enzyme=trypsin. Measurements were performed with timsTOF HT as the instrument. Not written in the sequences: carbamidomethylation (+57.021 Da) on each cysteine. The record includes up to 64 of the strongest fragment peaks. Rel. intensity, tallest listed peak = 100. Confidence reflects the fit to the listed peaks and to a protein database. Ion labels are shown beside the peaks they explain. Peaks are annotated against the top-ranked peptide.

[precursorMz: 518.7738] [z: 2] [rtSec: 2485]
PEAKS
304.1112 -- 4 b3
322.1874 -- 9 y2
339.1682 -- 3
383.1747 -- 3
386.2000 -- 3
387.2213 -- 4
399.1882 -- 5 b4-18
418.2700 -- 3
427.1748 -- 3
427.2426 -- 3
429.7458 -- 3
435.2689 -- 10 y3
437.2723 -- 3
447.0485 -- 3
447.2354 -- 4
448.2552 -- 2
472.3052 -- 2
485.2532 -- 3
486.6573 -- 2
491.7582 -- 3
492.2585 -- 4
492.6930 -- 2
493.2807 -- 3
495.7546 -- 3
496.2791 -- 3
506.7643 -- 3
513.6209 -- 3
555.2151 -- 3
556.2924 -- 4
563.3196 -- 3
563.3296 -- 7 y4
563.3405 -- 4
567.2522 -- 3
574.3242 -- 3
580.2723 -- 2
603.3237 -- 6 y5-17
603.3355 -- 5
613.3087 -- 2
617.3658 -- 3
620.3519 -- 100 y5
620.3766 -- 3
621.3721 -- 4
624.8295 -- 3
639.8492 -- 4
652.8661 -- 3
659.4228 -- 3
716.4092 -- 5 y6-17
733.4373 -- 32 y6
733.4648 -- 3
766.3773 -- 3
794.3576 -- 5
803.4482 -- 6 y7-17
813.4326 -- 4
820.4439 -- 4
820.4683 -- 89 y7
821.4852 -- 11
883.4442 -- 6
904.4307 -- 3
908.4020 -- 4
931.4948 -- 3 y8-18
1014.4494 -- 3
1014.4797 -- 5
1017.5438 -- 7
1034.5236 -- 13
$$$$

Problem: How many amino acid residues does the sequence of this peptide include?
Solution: 9 residues long.

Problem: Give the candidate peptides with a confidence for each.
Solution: SESLGQLFR
Est. probability: 0.99
Close rivals: none found